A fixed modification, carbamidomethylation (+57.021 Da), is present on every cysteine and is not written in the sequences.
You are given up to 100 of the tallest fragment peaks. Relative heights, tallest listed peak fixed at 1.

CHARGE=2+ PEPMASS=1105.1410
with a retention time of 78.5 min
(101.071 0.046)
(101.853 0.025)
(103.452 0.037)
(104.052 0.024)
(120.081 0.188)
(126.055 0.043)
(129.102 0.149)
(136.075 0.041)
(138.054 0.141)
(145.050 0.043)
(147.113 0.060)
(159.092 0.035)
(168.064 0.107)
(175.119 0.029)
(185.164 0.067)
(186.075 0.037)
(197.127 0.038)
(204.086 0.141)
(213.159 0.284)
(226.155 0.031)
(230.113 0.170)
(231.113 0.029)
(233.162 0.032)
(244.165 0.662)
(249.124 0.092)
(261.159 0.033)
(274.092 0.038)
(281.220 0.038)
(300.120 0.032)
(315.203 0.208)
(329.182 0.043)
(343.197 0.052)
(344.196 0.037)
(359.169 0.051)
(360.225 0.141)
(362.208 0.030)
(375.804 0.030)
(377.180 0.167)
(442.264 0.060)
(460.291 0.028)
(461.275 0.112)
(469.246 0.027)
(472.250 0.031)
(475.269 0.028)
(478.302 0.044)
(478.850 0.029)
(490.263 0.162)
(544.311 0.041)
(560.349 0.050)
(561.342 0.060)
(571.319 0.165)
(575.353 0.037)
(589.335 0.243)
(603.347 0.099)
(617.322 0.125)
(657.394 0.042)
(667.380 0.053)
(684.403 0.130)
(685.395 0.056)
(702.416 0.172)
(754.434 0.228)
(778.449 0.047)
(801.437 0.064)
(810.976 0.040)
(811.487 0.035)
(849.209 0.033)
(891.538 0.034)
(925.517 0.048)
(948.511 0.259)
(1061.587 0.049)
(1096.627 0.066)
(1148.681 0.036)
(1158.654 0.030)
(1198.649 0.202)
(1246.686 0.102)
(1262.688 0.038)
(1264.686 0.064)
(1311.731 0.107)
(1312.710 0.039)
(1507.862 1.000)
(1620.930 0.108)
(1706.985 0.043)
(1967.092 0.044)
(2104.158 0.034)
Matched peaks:
101.07: imm(Q)
120.08: imm(F)
129.10: y1-H2O
147.11: y1
185.16: a2
197.13: int(PV)
213.16: b2
226.16: y2-H2O
230.11: int(TQ)
231.11: int(FT-H2O)
233.16: int(LF-CO)
244.17: y2
249.12: int(FT)
261.16: int(LF)
315.20: y3
343.20: int(TQL)
344.20: int(LFT-H2O)
359.17: int(FTQ-H2O)
360.23: b3
362.21: int(LFT)
377.18: int(FTQ)
461.28: b4
490.26: int(LFTQ)
571.32: b5-H2O
589.34: b5
617.32: y6
684.40: b6-H2O
685.40: b6-NH3
702.42: b6
754.43: y14++
801.44: y8
810.98: y15++
925.52: y17++
948.51: y9
1061.59: y10
1096.63: prec-NH3++
1148.68: b10
1198.65: y11
1311.73: y12
1507.86: y14
1620.93: y15
1706.99: b15
Candidate: VLFTQLPVLHIFAINSTAPK (99%)
Chemical formula: C106H169N25O26
Calculated mass: 2208.2671 Da
Share of listed intensity explained: 75%

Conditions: Sample origin: Homo sapiens. Sample details: material: ejaculated spermatozoa. The proteins underwent trypsin digestion. Fragmented using HCD.